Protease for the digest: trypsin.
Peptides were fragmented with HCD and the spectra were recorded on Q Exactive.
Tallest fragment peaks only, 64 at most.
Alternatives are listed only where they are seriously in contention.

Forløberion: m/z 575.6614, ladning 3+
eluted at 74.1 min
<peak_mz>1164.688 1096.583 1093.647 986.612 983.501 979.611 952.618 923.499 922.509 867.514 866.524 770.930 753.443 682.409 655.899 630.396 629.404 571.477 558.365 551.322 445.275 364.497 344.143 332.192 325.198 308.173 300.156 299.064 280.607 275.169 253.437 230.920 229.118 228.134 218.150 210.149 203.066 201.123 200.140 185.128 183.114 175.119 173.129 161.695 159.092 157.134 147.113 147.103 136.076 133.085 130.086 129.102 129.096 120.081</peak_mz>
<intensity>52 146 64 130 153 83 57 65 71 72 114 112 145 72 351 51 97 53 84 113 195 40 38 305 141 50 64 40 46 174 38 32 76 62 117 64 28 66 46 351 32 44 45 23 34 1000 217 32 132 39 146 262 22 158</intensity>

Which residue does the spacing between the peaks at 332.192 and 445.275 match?
A residue mass of 113.084, that of leucine or isoleucine (L/I), matches the observed gap of 113.083.

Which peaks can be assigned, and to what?
120.081 is immonium F, 129.102 is y1-H2O, 130.086 is y1-NH3, 147.113 is y1, 157.134 is a2, 185.128 is b2, 200.140 is y2-H2O, 201.123 is y2-NH3, 218.150 is y2, 228.134 is internal-LGG, 229.118 is internal-LD, 275.169 is y3, 300.156 is b3, 325.198 is internal-PAR, 332.192 is y4, 344.143 is internal-LDD, 445.275 is y5, 558.365 is y6, 629.404 is y7, 655.899 is y13 2+, 682.409 is internal-PARPFL, 770.930 is y15 2+, 983.501 is b9, 986.612 is y10, 1096.583 is b10

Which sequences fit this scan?
ALDDPARPFLAILGGAK
Confidence: secure
Next best: -

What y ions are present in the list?
y1, y2, y3, y4, y5, y6, y7, y10, y13 and y15.